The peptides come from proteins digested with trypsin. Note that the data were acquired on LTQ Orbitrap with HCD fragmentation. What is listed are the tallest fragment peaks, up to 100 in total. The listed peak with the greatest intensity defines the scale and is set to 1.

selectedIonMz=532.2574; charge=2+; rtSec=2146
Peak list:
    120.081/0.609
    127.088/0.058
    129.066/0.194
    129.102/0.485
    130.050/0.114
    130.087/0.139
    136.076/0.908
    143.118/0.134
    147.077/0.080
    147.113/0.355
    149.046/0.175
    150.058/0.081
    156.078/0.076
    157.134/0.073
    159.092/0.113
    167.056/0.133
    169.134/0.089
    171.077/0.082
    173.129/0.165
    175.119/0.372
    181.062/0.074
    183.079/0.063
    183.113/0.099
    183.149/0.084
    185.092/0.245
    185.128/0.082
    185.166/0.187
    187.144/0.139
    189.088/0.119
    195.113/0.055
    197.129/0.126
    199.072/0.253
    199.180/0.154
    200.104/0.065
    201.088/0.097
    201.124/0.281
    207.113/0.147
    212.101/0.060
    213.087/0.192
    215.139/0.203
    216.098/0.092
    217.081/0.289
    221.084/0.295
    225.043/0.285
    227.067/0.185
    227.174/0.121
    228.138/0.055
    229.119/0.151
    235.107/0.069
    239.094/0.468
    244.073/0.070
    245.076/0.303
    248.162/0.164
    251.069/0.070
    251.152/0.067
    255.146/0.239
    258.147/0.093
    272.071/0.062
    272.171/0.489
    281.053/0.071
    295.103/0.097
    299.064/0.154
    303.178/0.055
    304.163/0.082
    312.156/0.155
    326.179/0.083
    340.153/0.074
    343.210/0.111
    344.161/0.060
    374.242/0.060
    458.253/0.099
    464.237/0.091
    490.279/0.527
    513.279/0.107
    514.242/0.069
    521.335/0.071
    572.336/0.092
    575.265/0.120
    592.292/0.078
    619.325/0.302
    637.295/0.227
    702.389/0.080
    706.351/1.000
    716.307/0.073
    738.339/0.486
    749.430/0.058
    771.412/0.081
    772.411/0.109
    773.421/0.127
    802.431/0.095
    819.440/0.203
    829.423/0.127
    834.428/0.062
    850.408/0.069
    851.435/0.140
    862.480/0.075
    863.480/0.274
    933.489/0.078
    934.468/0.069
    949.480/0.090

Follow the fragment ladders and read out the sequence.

The precursor appears at m/z 532.2574 with charge 2+; its neutral mass is 1062.500 Da.

y series from the C-terminal end, starting value H2O + H+ (19.018):
y1 175.119: +156.101 = R
y2 272.171: +97.052 = P
y3 343.210: +71.039 = A
y4 490.279: +147.069 = F
y5 619.325: +129.046 = E
y6 706.351: +87.026 = S
y7 819.440: +113.089 = L/I
y8 934.468: +115.028 = D
From the end of the y ladder to the whole peptide (MH+): 129.04 = E

Match: EDISEFAPR, calculated mass 1062.498 Da. The mass differences alone cannot distinguish L from I.

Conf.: high, 99%
Interpreted peaks:
y6	706.351
imm F	120.081
y4	490.279
y2	272.171
y1	175.119
b2	245.076
y5	619.325
a2	217.081
y2-17	255.146
y7	819.440
b2-18	227.067
y3	343.210
y3-17	326.179
b3-18	340.153
y8	934.468